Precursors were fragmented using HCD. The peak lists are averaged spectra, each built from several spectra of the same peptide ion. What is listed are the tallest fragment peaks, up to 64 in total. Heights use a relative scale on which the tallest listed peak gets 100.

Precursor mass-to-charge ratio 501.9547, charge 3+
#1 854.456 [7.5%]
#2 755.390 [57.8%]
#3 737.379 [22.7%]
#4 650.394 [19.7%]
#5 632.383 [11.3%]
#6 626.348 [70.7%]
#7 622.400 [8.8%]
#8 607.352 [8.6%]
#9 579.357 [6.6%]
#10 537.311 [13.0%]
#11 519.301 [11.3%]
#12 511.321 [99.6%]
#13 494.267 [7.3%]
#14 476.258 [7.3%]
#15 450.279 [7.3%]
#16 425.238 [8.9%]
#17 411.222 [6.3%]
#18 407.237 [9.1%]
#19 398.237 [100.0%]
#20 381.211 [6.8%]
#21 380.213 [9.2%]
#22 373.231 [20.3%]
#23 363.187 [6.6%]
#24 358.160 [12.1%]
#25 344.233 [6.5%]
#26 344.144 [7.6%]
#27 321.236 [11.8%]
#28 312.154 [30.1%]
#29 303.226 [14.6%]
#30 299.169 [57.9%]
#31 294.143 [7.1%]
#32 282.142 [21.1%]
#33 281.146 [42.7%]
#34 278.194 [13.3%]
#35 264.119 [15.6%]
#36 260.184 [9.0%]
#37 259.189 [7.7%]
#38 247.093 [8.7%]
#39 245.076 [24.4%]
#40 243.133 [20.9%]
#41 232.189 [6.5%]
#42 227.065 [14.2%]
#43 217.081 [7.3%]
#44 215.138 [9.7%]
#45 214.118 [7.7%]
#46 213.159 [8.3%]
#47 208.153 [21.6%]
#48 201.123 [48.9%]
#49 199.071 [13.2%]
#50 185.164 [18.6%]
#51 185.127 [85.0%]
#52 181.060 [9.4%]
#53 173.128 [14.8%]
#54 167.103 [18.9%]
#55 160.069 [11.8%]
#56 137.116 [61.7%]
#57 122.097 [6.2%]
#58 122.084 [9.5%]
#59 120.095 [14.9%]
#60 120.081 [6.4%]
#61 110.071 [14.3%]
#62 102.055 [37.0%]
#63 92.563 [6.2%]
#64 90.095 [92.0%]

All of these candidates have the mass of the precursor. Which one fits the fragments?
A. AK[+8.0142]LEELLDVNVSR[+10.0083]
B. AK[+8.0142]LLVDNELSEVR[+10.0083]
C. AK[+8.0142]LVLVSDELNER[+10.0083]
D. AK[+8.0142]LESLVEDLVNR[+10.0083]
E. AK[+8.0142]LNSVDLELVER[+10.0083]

Option D. Matched b and y ions by option: 5 for A, 3 for B, 3 for C, 12 for D and 4 for E.

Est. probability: 0.99
Marked peaks: 185.127 (y1); 299.169 (y2); 398.237 (y3); 511.321 (y4); 626.348 (y5); 755.390 (y6); 854.456 (y7); 208.153 (b2); 321.236 (b3); 450.279 (b4); 537.311 (b5); 650.394 (b6); 282.142 (y2-NH3); 381.211 (y3-NH3); 737.379 (y6-H2O); 303.226 (b3-H2O); 519.301 (b5-H2O); 632.383 (b6-H2O); 622.400 (a6); 173.128 (internal SL-CO); 185.164 (internal LV-CO); 199.071 (internal ES-H2O); 201.123 (internal SL); 213.159 (internal LV); 214.118 (internal VN); 215.138 (internal LE-CO); 217.081 (internal ES); 227.065 (internal ED-H2O); 243.133 (internal LE); 245.076 (internal ED); 344.144 (internal VED); 358.160 (internal EDL); 102.055 (E immonium)